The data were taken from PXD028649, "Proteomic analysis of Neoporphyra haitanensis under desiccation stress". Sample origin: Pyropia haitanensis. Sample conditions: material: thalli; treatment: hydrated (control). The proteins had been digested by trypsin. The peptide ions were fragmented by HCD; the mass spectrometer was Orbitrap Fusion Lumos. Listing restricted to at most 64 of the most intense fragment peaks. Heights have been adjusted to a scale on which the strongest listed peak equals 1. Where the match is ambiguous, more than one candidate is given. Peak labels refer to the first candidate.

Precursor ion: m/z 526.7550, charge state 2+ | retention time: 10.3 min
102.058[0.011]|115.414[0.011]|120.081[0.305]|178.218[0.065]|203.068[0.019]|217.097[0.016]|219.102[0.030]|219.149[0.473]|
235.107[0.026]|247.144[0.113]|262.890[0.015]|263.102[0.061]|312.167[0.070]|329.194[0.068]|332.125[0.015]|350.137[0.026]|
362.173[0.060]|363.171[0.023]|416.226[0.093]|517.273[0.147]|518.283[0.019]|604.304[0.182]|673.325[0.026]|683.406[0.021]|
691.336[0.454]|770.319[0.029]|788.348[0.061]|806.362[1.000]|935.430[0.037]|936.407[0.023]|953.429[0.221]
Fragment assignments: 120.08 -> Imm-F | 203.07 -> internal DS | 219.15 -> a2 | 235.11 -> internal FD-28 | 247.14 -> b2 | 263.10 -> internal FD | 312.17 -> y3-17 | 329.19 -> y3 | 332.13 -> internal FDS-18 | 350.14 -> internal FDS | 362.17 -> b3 | 416.23 -> y4 | 517.27 -> y5 | 604.30 -> y6 | 673.33 -> y7-18 | 691.34 -> y7 | 788.35 -> y8-18 | 806.36 -> y8 | 935.43 -> y9-18 | 936.41 -> y9-17 | 953.43 -> y9
Shortlist:
1. VFDSSTSPGR [99%]
PTMs: none
Calculated mass: 1051.4934 Da
Matched intensity: 94%
From protein: Uncharacterized protein (I4F81_008503, A0ACC3C730)
Neutral mass: 1051.495 Da
Stretches of unproven order: P8-R10